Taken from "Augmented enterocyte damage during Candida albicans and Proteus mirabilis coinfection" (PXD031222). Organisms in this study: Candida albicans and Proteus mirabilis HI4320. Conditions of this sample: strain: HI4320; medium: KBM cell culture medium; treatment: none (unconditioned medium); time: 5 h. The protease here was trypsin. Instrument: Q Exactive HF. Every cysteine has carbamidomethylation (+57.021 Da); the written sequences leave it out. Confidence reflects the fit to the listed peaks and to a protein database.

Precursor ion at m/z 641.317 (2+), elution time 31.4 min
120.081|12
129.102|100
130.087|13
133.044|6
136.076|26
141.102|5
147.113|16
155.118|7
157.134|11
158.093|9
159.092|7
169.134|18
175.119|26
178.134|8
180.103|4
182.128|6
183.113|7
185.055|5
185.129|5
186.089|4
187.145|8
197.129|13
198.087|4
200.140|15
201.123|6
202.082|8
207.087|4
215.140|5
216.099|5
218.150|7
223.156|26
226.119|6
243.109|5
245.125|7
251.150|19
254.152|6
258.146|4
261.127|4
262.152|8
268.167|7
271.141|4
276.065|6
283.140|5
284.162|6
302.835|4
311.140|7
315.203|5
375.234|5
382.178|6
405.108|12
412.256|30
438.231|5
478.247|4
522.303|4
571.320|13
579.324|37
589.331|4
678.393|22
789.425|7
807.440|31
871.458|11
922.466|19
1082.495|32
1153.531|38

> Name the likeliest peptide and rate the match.
KACDEVGFISR
How sure: 99%

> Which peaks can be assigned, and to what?
immonium F at 120.081, immonium C(cam) at 133.044, y1-NH3 at 158.093, y1 at 175.119, b2-H2O at 182.128, b2-NH3 at 183.113, b2 at 200.140, y2-NH3 at 245.125, y2 at 262.152, y3 at 375.234, internal CDE at 405.108, y4 at 522.303, y5 at 579.324, y6 at 678.393, y7-H2O at 789.425, y7 at 807.440, y8 at 922.466, y9 at 1082.495, y10 at 1153.531